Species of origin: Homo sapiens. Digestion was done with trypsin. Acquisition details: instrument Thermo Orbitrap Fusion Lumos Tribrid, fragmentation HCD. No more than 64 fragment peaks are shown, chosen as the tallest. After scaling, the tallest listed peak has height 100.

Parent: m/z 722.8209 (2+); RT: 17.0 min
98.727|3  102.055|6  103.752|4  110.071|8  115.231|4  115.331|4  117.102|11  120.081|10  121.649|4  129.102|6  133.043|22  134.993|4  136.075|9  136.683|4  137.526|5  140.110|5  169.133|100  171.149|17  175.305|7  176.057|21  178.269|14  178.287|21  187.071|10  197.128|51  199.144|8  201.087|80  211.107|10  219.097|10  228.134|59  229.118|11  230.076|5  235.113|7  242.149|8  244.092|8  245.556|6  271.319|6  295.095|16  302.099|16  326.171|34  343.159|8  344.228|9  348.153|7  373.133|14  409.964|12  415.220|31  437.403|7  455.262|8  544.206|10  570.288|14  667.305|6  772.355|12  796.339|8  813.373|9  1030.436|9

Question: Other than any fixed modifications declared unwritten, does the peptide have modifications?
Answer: Yes. To be listed: carbamidomethylation on C9.

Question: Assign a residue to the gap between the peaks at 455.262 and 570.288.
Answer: The match is aspartate (D): gap 115.026, residue mass 115.027.

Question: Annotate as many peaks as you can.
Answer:
- y2, 219.097
- y4, 415.220
- b2, 228.134
- b4, 455.262
- b5, 570.288
- b7, 813.373
- y2-H2O, 201.087
- b2-NH3, 211.107
- b6-NH3, 667.305
- b7-NH3, 796.339
- internal PVE, 326.171
- internal VQD, 343.159
- imm. E, 102.055
- imm. C(cam), 133.043

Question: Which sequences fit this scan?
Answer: VQVQDNEGC[Carbamidomethyl]PVEA
Match probability: 99%

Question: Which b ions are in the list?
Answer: b2, b4, b5 and b7.